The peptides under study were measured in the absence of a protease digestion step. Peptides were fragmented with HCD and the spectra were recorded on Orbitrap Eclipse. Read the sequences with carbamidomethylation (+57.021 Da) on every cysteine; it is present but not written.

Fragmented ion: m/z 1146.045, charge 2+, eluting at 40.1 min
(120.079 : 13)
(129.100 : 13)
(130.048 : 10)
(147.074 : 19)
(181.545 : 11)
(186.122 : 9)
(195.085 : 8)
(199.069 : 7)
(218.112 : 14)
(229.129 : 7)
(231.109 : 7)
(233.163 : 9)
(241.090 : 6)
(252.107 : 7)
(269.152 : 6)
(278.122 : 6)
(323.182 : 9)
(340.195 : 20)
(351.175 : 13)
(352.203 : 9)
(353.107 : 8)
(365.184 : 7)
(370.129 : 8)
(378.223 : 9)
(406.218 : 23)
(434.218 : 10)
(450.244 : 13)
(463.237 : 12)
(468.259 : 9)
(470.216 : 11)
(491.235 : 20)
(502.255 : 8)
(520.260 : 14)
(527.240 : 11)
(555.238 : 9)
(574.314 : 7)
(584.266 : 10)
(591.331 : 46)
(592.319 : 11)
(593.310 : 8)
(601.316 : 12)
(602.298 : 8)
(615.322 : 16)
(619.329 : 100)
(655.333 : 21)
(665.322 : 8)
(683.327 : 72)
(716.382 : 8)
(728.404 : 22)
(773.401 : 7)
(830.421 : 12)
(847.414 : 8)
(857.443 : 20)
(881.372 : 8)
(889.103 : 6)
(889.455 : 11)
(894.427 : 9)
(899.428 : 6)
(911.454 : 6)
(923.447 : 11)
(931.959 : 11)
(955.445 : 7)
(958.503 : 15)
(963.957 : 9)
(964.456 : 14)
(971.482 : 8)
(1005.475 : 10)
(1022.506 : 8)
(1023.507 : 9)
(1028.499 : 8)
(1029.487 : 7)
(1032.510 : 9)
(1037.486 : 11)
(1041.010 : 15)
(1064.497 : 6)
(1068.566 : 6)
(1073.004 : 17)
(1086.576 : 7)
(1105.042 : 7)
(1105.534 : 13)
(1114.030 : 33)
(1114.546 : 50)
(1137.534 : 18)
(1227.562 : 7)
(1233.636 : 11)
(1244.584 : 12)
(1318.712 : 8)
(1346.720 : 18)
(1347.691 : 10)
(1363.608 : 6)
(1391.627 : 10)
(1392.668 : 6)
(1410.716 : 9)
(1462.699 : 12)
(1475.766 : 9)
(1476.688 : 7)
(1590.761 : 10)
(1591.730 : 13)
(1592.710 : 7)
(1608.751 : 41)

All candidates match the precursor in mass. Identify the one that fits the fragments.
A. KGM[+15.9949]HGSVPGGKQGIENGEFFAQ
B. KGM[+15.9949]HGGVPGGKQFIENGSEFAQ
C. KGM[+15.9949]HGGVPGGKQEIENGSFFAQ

The answer is B. Matched fragment ions of the b and y series: 10 for A, 18 for B and 15 for C.

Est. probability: 98%
Annotated peaks:
| m/z | ion |
|---|---|
| 120.079 | imm F |
| 130.048 | y1-NH3 |
| 147.074 | y1 |
| 186.122 | b2 |
| 218.112 | y2 |
| 252.107 | int(HGG) |
| 340.195 | int(PGGK) |
| 351.175 | int(HGGV) |
| 365.184 | y3 |
| 406.218 | b4-CH4SO |
| 463.237 | b5-CH4SO |
| 470.216 | b4 |
| 520.260 | b6-CH4SO |
| 527.240 | b5 |
| 584.266 | b6 |
| 615.322 | int(PGGKQF) |
| 619.329 | b7-CH4SO |
| 655.333 | a7 |
| 665.322 | b7-H2O |
| 683.327 | b7 |
| 716.382 | b8-CH4SO |
| 773.401 | b9-CH4SO |
| 830.421 | b10-CH4SO |
| 847.414 | b17-NH3++ |
| 881.372 | y8 |
| 894.427 | b10 |
| 899.428 | b18++ |
| 911.454 | y18++ |
| 955.445 | b19-NH3++ |
| 963.957 | b19++ |
| 964.456 | b19++ M+1 |
| 1005.475 | b11-NH3 |
| 1022.506 | b11 |
| 1023.507 | b11 M+1 |
| 1028.499 | b20-H2O++ |
| 1037.486 | b20++ |
| 1064.497 | b21-NH3++ |
| 1073.004 | b21++ |
| 1086.576 | b12-CH4SO |
| 1137.534 | parent-NH3++ |
| 1233.636 | b13-CH4SO |
| 1346.720 | b14-CH4SO |
| 1410.716 | b14 |
| 1475.766 | b15-CH4SO |
| 1590.761 | y15-H2O |
| 1591.730 | y15-NH3 |
| 1608.751 | y15 |